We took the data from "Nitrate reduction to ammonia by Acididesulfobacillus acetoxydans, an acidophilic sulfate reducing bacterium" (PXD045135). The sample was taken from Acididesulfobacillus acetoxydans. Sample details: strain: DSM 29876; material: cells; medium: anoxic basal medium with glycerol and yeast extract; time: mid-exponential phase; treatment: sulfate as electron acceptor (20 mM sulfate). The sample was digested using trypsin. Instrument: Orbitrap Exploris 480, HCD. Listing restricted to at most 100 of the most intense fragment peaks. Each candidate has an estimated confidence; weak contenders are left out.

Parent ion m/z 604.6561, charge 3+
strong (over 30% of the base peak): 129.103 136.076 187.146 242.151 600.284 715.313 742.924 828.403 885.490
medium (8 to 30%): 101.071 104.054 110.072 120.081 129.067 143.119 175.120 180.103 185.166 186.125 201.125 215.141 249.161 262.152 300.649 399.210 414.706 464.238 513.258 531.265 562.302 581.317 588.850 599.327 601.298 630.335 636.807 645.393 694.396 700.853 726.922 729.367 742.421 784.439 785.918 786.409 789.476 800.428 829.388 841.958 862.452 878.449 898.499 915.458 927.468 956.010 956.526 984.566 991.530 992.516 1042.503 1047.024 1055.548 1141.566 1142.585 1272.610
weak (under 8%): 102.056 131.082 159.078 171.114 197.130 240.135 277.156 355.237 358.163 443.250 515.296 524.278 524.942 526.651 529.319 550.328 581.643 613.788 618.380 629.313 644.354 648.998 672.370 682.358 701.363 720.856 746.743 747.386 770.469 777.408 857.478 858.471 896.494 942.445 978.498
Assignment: AGLLGKMVDVLDSNHSR
How sure: very strong, 99%
Monoisotopic mass: 1810.9360 Da | Precursor mass error: +5.8 ppm | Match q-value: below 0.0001 | Organism: Acididesulfobacillus acetoxydans
Annotation: a2 at 101.071, imm. M at 104.054, imm. H at 110.072, b2 at 129.067, y1 at 175.120, b3 at 242.151, y2 at 262.152, y5²⁺ at 300.649, b4 at 355.237, y6²⁺ at 358.163, y3 at 399.210, y7²⁺ at 414.706, b9²⁺ at 443.250, y8²⁺ at 464.238, y4 at 513.258, y14³⁺ at 524.278, y5 at 600.284, y11²⁺ at 636.807, y12²⁺ at 700.853, y6 at 715.313, y13-NH3²⁺ at 720.856, y13²⁺ at 729.367, b8 at 770.469, y14-NH3²⁺ at 777.408, y14²⁺ at 785.918, y7 at 828.403, y16-NH3²⁺ at 862.452, b9 at 885.490, y8 at 927.468, b10 at 984.566, y9 at 1042.503, y10 at 1141.566, y11 at 1272.610